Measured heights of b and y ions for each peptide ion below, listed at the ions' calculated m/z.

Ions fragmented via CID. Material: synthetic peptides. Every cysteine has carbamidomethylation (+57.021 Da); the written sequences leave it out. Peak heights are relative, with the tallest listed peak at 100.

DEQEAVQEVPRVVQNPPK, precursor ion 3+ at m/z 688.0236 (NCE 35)
228.13 -> 1.9 = y4 2+
244.17 -> 4.0 = y2
245.08 -> 10.4 = b2
292.16 -> 0.6 = y5 2+
341.22 -> 7.3 = y3
373.14 -> 7.1 = b3
391.23 -> 1.1 = y7 2+
455.26 -> 2.9 = y4
469.28 -> 3.5 = y8 2+
502.18 -> 18.6 = b4
517.81 -> 59.4 = y9 2+
567.34 -> 30.7 = y10 2+
573.22 -> 25.5 = b5
583.32 -> 9.0 = y5
631.86 -> 28.5 = y11 2+
641.31 -> 2.9 = b11 2+
672.28 -> 31.2 = b6
695.89 -> 28.1 = y12 2+
740.38 -> 7.0 = b13 2+
745.43 -> 97.7 = y13 2+
780.95 -> 100.0 = y14 2+
781.46 -> 100.0 = y7
800.34 -> 4.4 = b7
804.40 -> 4.2 = b14 2+
845.47 -> 92.6 = y15 2+
861.43 -> 4.5 = b15 2+
909.95 -> 72.2 = b16 2+
929.38 -> 10.4 = b8
937.56 -> 1.0 = y8
958.48 -> 2.2 = b17 2+
974.02 -> 1.1 = y17 2+
1028.45 -> 16.3 = b9
1034.61 -> 7.8 = y9
1133.68 -> 1.6 = y10
1262.72 -> 0.8 = y11
1380.68 -> 0.4 = b12
1479.74 -> 0.2 = b13

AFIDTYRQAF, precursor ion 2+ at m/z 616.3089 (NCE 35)
166.09 -> 0.1 = y1
219.11 -> 9.5 = b2
237.12 -> 3.4 = y2
332.20 -> 5.7 = b3
365.18 -> 3.0 = y3
393.20 -> 0.1 = y6 2+
434.22 -> 0.5 = b7 2+
447.22 -> 5.4 = b4
498.25 -> 27.5 = b8 2+
507.26 -> 18.4 = y8 2+
521.28 -> 13.0 = y4
533.77 -> 100.0 = b9 2+
548.27 -> 8.0 = b5
580.79 -> 2.1 = y9 2+
684.35 -> 13.9 = y5
711.33 -> 5.3 = b6
785.39 -> 13.8 = y6
867.44 -> 11.9 = b7
900.42 -> 30.1 = y7
995.49 -> 14.9 = b8
1013.51 -> 15.8 = y8
1066.53 -> 19.6 = b9

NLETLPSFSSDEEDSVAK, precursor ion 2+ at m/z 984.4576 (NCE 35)
317.22 -> 0.1 = y3
357.18 -> 2.1 = b3
404.25 -> 0.8 = y4
458.22 -> 3.1 = b4
490.21 -> 0.3 = y9 2+
519.28 -> 0.8 = y5
533.73 -> 0.1 = y10 2+
571.31 -> 9.9 = b5
607.26 -> 0.1 = y11 2+
648.32 -> 0.8 = y6
668.36 -> 0.8 = b6
699.31 -> 2.5 = y13 2+
755.85 -> 2.2 = y14 2+
777.36 -> 1.2 = y7
806.37 -> 1.0 = y15 2+
870.89 -> 5.7 = y16 2+
892.39 -> 2.0 = y8
902.46 -> 2.8 = b8
979.42 -> 0.2 = y9
989.49 -> 0.1 = b9
1066.45 -> 9.1 = y10
1076.53 -> 0.3 = b10
1191.55 -> 0.6 = b11
1213.52 -> 2.3 = y11
1300.55 -> 2.6 = y12
1320.60 -> 0.4 = b12
1397.61 -> 100.0 = y13
1449.64 -> 0.5 = b13
1510.69 -> 5.5 = y14
1564.66 -> 0.9 = b14
1611.74 -> 5.8 = y15
1651.70 -> 0.1 = b15
1750.77 -> 1.4 = b16
1821.80 -> 0.8 = b17

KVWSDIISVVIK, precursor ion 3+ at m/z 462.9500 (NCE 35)
130.60 -> 0.3 = y2 2+
147.11 -> 3.1 = y1
228.17 -> 1.3 = b2
229.67 -> 1.2 = y4 2+
251.14 -> 0.5 = b4 2+
260.20 -> 6.2 = y2
273.19 -> 9.4 = y5 2+
308.66 -> 3.0 = b5 2+
329.73 -> 62.6 = y6 2+
359.27 -> 12.6 = y3
365.20 -> 20.0 = b6 2+
386.27 -> 12.7 = y7 2+
414.25 -> 3.4 = b3
421.74 -> 32.5 = b7 2+
443.78 -> 2.6 = y8 2+
458.33 -> 3.7 = y4
487.30 -> 0.7 = y9 2+
501.28 -> 1.6 = b4
514.79 -> 3.2 = b9 2+
545.37 -> 100.0 = y5
564.33 -> 12.6 = b10 2+
580.34 -> 1.9 = y10 2+
616.31 -> 45.7 = b5
620.87 -> 11.7 = b11 2+
629.87 -> 2.8 = y11 2+
658.45 -> 61.4 = y6
729.39 -> 78.7 = b6
771.53 -> 2.5 = y7
842.48 -> 5.9 = b7
886.56 -> 0.1 = y8
929.51 -> 0.8 = b8
973.59 -> 0.1 = y9
1028.58 -> 0.7 = b9
1127.65 -> 0.6 = b10
1159.67 -> 0.1 = y10

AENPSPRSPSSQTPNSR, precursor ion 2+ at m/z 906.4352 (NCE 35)
262.15 -> 0.2 = y2
315.13 -> 0.4 = b3
376.19 -> 0.1 = y3
412.18 -> 0.1 = b4
420.20 -> 0.1 = b8 2+
473.25 -> 4.3 = y4
487.24 -> 0.3 = y9 2+
499.21 -> 0.2 = b5
512.25 -> 0.1 = b10 2+
530.75 -> 0.7 = y10 2+
574.29 -> 2.3 = y5
596.27 -> 0.1 = b6
657.33 -> 5.4 = y12 2+
670.32 -> 0.4 = b13 2+
700.85 -> 2.1 = y13 2+
702.35 -> 0.8 = y6
718.84 -> 1.3 = b14 2+
749.37 -> 15.1 = y14 2+
752.37 -> 4.6 = b7
775.86 -> 0.9 = b15 2+
789.38 -> 5.4 = y7
806.40 -> 100.0 = y15 2+
819.38 -> 0.2 = b16 2+
839.40 -> 3.2 = b8
870.92 -> 1.7 = y16 2+
876.42 -> 3.2 = y8
973.47 -> 10.5 = y9
1023.49 -> 0.9 = b10
1060.50 -> 8.6 = y10
1110.52 -> 0.5 = b11
1216.60 -> 0.1 = y11
1238.58 -> 2.5 = b12
1313.66 -> 0.1 = y12
1339.62 -> 6.6 = b13
1400.69 -> 0.1 = y13
1436.68 -> 0.1 = b14
1497.74 -> 0.2 = y14
1550.72 -> 0.7 = b15
1637.75 -> 1.4 = b16

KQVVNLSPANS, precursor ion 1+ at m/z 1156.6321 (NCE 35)
356.23 -> 1.4 = b3
388.18 -> 11.2 = y4
455.30 -> 6.3 = b4
475.21 -> 4.5 = y5
569.34 -> 5.2 = b5
588.30 -> 1.2 = y6
682.42 -> 35.6 = b6
702.34 -> 4.4 = y7
769.46 -> 100.0 = b7
801.41 -> 5.1 = y8
866.51 -> 4.0 = b8
900.48 -> 2.4 = y9
937.55 -> 17.8 = b9
1028.54 -> 6.4 = y10
1051.59 -> 54.8 = b10

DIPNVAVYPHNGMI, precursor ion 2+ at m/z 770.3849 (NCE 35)
229.12 -> 0.9 = b2
263.14 -> 1.2 = y2
320.16 -> 0.7 = y3
326.17 -> 1.5 = b3
416.19 -> 1.2 = y7 2+
434.21 -> 0.8 = y4
440.21 -> 2.3 = b4
501.25 -> 0.7 = y9 2+
539.28 -> 10.1 = b5
571.27 -> 5.0 = y5
610.32 -> 6.4 = b6
639.32 -> 22.7 = b12 2+
656.33 -> 100.0 = y12 2+
668.32 -> 30.9 = y6
704.84 -> 32.0 = b13 2+
709.39 -> 29.6 = b7
712.87 -> 50.4 = y13 2+
831.38 -> 47.2 = y7
872.45 -> 16.5 = b8
930.45 -> 13.5 = y8
969.50 -> 2.8 = b9
1001.49 -> 22.7 = y9
1100.56 -> 1.5 = y10
1106.56 -> 2.0 = b10
1214.60 -> 1.6 = y11
1220.61 -> 0.3 = b11
1277.63 -> 1.1 = b12
1311.65 -> 2.9 = y12
1408.67 -> 0.4 = b13

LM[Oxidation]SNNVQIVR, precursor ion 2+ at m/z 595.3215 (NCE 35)
175.12 -> 7.1 = y1
261.13 -> 24.6 = b2
274.19 -> 20.1 = y2
348.16 -> 3.4 = b3
387.27 -> 26.0 = y3
462.20 -> 3.0 = b4
465.26 -> 1.8 = y8 2+
515.33 -> 50.3 = y4
538.78 -> 21.7 = y9 2+
576.24 -> 6.6 = b5
614.40 -> 16.4 = y5
675.31 -> 10.9 = b6
728.44 -> 12.5 = y6
803.37 -> 5.8 = b7
842.48 -> 11.3 = y7
916.46 -> 6.7 = b8
929.52 -> 100.0 = y8
1015.52 -> 9.5 = b9
1076.55 -> 0.6 = y9